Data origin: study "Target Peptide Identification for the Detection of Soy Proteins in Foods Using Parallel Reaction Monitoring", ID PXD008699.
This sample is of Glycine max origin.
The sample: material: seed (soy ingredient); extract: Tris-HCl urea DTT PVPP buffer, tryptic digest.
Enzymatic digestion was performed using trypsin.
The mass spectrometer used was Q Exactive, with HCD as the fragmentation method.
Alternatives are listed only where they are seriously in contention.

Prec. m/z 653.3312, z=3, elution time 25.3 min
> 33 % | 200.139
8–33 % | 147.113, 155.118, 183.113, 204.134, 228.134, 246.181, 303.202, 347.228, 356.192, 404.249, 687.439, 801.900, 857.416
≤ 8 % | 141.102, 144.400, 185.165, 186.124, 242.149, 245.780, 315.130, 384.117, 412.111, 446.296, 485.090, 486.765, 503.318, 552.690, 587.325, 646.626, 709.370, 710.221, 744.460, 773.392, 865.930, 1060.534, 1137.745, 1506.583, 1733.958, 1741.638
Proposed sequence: NLQGENEGEDKGAIVTVK(+57.02)
Probability: 65%
Runners-up: none
Observed mass: 1956.972 Da
Labelled peaks:
| m/z | ion |
|---|---|
| 186.124 | y1-H2O |
| 200.139 | a2 |
| 204.134 | y1 |
| 228.134 | b2 |
| 242.149 | int LQ |
| 303.202 | y2 |
| 315.130 | int QGE |
| 356.192 | b3 |
| 404.249 | y3 |
| 503.318 | y4 |
| 587.325 | y11(2+) |
| 687.439 | y6 |
| 744.460 | y7 |
| 773.392 | y14(2+) |
| 801.900 | y15(2+) |
| 857.416 | y16-NH3(2+) |
| 865.930 | y16(2+) |